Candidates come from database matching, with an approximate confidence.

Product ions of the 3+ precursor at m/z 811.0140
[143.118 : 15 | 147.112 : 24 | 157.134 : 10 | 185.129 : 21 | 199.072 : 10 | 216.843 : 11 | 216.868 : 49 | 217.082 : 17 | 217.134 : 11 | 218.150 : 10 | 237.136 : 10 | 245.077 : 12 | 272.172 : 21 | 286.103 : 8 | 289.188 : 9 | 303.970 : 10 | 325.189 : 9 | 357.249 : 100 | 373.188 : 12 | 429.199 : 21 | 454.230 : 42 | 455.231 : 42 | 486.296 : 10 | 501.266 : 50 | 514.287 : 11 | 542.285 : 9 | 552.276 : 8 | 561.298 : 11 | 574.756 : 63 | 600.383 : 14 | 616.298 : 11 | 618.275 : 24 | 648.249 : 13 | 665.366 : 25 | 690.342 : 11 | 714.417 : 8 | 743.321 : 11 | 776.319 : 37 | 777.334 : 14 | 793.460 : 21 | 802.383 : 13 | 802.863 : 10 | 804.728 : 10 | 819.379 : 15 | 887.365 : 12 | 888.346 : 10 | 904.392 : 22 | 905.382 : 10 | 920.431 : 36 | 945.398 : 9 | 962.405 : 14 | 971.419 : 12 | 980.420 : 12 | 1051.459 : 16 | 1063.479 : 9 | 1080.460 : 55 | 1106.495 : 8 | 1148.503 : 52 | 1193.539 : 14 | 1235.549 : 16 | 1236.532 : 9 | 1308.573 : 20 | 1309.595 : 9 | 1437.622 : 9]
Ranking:
* GISC[Carbamidomethyl]M[Oxidation]NTTVSESPFQC[Carbamidomethyl]DPDAAK, probability 99%
Formula: C98H155N27O39S3 | Calculated mass: 2430.0138 Da | Error: +2.6 ppm | Bonds covered: 11 of 21 | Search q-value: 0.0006 | Species: Bos taurus | Residues the ladder does not order: G1-V9, S10-E11, P18-D19
Annotated peaks:
147.112	y1 +K
218.150	y2 +A
289.188	y3 +A
501.266	y5 +PD
616.298	y6 +D
776.319	y7 +C[Carbamidomethyl]
904.392	y8 +Q
1051.459	y9 +F
1148.503	y10 +P
574.756	y10++
1235.549	y11 +S
618.275	y11++
980.420	b9
887.365	y8-NH3
962.405	b9-H2O
143.118	a2
373.188	int(PFQ)
648.249	int(PFQC[Carbamidomethyl]D)
Looks chimeric with: LAEDLC[Carbamidomethyl]TEESDLAR, charge 2, m/z 811.37; its peaks: b2 185.129, b4 429.199, b5 542.285, y5 561.298, y6 690.342, y8 920.431, y9 1080.460, y11 1308.573, y12 1437.622

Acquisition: The sample was obtained from Bos taurus. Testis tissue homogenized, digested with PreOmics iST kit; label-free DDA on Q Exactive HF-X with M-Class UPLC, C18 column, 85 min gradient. Conditions of this sample: material: testes parenchyma. The protease used was trypsin. Spectra were acquired by HCD fragmentation.